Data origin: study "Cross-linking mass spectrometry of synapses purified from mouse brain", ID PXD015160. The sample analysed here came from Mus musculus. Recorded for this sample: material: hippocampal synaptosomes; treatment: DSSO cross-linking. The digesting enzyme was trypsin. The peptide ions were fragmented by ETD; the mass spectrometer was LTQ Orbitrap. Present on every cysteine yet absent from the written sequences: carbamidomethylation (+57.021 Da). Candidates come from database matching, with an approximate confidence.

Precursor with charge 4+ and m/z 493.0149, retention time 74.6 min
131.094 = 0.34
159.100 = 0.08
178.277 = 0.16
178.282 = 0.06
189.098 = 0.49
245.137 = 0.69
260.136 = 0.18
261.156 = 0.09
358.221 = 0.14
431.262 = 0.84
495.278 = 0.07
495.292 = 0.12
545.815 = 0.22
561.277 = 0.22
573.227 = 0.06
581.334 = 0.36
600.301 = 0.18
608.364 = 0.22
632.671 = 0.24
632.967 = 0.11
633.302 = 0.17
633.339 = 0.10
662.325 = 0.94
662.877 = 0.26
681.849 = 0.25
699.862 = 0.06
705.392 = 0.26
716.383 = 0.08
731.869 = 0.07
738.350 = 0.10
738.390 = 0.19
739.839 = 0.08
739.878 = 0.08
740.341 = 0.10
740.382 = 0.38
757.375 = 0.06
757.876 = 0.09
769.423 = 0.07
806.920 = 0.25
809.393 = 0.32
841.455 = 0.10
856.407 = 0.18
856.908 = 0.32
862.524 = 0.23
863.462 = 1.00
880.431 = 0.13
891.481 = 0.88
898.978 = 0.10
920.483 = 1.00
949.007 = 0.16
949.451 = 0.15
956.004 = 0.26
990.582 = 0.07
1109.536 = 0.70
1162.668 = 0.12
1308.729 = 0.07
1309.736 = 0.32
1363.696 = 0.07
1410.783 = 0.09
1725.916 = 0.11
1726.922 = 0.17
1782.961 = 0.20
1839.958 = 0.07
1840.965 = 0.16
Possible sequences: {"GNFPQTFATQRPLHINK": 0.99}
Modified residues: none
Theoretical neutral mass: 1968.0330 Da
Precursor error: -1.3 ppm
Explained intensity: 74%
Bond coverage: 14 of 16
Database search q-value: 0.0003
Source protein: Voltage-dependent L-type calcium channel subunit alpha-1C (Cacna1c, Q01815)
Residues: 1716-1732
Species: Mus musculus
Observed mass: 1968.030 Da
Order taken from the database: F3-P4, R11-P12
What each peak is:
131.094 = 0.34 [z1]
159.100 = 0.08 [?]
178.277 = 0.16 [?]
178.282 = 0.06 [?]
189.098 = 0.49 [c2]
245.137 = 0.69 [z2]
260.136 = 0.18 [?]
261.156 = 0.09 [y2]
358.221 = 0.14 [z3]
431.262 = 0.84 [z7^2]
495.278 = 0.07 [z4]
495.292 = 0.12 [z8^2]
545.815 = 0.22 [z9^2]
561.277 = 0.22 [c5]
573.227 = 0.06 [?]
581.334 = 0.36 [z10^2]
600.301 = 0.18 [?]
608.364 = 0.22 [z5]
632.671 = 0.24 [z16^3]
632.967 = 0.11 [?]
633.302 = 0.17 [?]
633.339 = 0.10 [?]
662.325 = 0.94 [c6]
662.877 = 0.26 [?]
681.849 = 0.25 [c12^2]
699.862 = 0.06 [?]
705.392 = 0.26 [z12^2]
716.383 = 0.08 [?]
731.869 = 0.07 [?]
738.350 = 0.10 [?]
738.390 = 0.19 [c13^2]
739.839 = 0.08 [?]
739.878 = 0.08 [?]
740.341 = 0.10 [?]
740.382 = 0.38 [?]
757.375 = 0.06 [?]
757.876 = 0.09 [?]
769.423 = 0.07 [z13^2]
806.920 = 0.25 [c14^2]
809.393 = 0.32 [c7]
841.455 = 0.10 [?]
856.407 = 0.18 [?]
856.908 = 0.32 [?]
862.524 = 0.23 [z7+1]
863.462 = 1.00 [c15^2]
880.431 = 0.13 [c8]
891.481 = 0.88 [z15^2]
898.978 = 0.10 [?]
920.483 = 1.00 [c16^2]
949.007 = 0.16 [?]
949.451 = 0.15 [?]
956.004 = 0.26 [?]
990.582 = 0.07 [z8+1]
1109.536 = 0.70 [c10]
1162.668 = 0.12 [z10+1]
1308.729 = 0.07 [z11]
1309.736 = 0.32 [z11+1]
1363.696 = 0.07 [?]
1410.783 = 0.09 [z12+1]
1725.916 = 0.11 [c15]
1726.922 = 0.17 [c15+i]
1782.961 = 0.20 [z15+1]
1839.958 = 0.07 [c16]
1840.965 = 0.16 [?]